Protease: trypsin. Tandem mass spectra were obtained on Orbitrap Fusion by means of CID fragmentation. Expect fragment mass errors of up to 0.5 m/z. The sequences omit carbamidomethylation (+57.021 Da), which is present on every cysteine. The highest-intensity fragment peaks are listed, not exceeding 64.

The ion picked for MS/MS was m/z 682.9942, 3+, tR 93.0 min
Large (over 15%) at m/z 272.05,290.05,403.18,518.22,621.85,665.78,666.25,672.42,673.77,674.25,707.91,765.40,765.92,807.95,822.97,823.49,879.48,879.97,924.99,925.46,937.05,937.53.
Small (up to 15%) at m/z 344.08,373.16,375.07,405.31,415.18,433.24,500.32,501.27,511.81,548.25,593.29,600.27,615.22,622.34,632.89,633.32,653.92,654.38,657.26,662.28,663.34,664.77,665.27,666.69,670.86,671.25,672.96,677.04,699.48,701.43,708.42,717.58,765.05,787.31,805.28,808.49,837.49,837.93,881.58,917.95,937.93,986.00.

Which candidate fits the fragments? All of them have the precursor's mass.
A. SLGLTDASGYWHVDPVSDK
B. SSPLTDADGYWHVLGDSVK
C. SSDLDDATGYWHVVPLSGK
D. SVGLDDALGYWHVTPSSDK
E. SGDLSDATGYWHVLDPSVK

Answer: C
The counts of b and y ions that match are 0 for A, 6 for B, 17 for C, 0 for D and 4 for E.

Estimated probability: 0.99
Peak identities: b3-H2O (272.05), b3 (290.05), b4 (403.18), y5 (501.27), y9(2+) (511.81), b5 (518.22), y10(2+) (593.29), y6 (600.27), b6-H2O (615.22), y11(2+) (621.85), b6 (633.32), b12-H2O(2+) (665.78), y12(2+) (672.42), parent-H2O(3+) (677.04), y7 (699.48), y13(2+) (707.91), y14(2+) (765.40), b8-H2O (787.31), b8 (805.28), y15(2+) (822.97), y17(2+) (937.05)